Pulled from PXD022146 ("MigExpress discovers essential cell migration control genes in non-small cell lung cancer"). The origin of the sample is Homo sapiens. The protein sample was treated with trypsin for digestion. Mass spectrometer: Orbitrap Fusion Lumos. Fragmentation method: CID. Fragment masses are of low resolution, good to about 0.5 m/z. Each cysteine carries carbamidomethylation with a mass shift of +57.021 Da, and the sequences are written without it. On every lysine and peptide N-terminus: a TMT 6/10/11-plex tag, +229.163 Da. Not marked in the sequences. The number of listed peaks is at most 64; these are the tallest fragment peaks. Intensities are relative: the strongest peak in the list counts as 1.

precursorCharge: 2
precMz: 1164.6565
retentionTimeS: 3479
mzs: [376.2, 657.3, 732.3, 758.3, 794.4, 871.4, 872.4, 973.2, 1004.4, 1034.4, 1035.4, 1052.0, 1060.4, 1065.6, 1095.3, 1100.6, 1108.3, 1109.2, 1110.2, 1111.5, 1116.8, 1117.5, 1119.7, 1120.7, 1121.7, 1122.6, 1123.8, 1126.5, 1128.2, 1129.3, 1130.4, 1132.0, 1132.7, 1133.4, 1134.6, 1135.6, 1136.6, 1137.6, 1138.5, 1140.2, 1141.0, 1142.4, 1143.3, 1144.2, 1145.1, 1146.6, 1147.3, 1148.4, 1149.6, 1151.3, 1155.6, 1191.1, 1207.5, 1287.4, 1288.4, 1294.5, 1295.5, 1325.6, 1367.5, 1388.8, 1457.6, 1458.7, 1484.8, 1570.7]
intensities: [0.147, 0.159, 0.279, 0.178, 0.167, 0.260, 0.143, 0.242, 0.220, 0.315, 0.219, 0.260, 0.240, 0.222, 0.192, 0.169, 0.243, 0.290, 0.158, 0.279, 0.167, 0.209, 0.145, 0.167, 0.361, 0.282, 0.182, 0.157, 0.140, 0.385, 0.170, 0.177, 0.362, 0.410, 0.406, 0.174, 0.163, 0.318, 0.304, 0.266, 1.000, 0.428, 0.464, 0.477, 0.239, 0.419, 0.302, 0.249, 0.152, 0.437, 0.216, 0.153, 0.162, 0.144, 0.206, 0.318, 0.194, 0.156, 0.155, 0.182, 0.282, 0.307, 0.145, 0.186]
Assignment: LWQTLYSFSQLGGLEK (0.99)
PTMs: only the fixed ones; Elemental formula: C104[13C]8H172N22[15N]2O29; Precursor error: +2.3 ppm; Intensity explained: 28%; Backbone bonds with an ion: 9 of 15; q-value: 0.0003; Protein's organism: Homo sapiens
Matched peaks: 1121.7 -> b7+ | 1294.5 -> y10+ | 1034.4 -> b6+ | 1458.7 -> y11+ isotope | 1122.6 -> b7+ isotope | 1457.6 -> y11+ | 732.3 -> y5+ | 871.4 -> b5+ | 973.2 -> y7+ | 1060.4 -> y8+ | 1035.4 -> b6+ isotope | 1155.6 -> p-H2O++ | 1295.5 -> y10+ isotope | 1570.7 -> y12+ | 758.3 -> b4+ | 1207.5 -> y9+ | 657.3 -> b3+ | 376.2 -> y1+ | 872.4 -> b5+ isotope